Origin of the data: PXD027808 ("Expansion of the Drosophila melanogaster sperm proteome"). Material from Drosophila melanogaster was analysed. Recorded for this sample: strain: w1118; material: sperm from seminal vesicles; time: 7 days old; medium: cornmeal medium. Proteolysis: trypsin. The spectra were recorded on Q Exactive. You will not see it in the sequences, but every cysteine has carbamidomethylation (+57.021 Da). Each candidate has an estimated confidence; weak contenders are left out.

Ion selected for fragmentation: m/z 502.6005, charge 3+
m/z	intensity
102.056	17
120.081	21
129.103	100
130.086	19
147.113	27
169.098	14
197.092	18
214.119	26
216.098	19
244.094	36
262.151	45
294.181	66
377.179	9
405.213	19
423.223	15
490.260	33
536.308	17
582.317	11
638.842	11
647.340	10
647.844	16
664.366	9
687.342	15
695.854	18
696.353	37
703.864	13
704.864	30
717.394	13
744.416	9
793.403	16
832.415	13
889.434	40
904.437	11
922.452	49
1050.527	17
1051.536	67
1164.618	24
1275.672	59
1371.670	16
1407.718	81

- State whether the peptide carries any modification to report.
  No modification to report.

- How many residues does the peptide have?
  Residue count: 12.

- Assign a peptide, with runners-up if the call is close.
  VNELKEEQLEFK [confident, 99%]

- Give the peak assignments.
  147.113: y1, 294.181: y2, 423.223: y3, 536.308: y4, 664.366: y5, 793.403: y6, 922.452: y7, 582.317: y9++, 703.864: y11++, 214.119: b2, 129.103: y1-H2O, 130.086: y1-NH3, 405.213: y3-H2O, 647.340: y5-NH3, 904.437: y7-H2O, 197.092: b2-NH3, 696.353: b6-NH3, 102.056: imm(E), 120.081: imm(F)

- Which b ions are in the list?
  b2.

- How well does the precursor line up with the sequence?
  The m/z calculates to 502.5997, so the error is +1.6 ppm.

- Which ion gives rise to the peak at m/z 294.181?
  The signal at m/z 294.181 corresponds to y2, namely the last 2 residues (FK), charge 1+.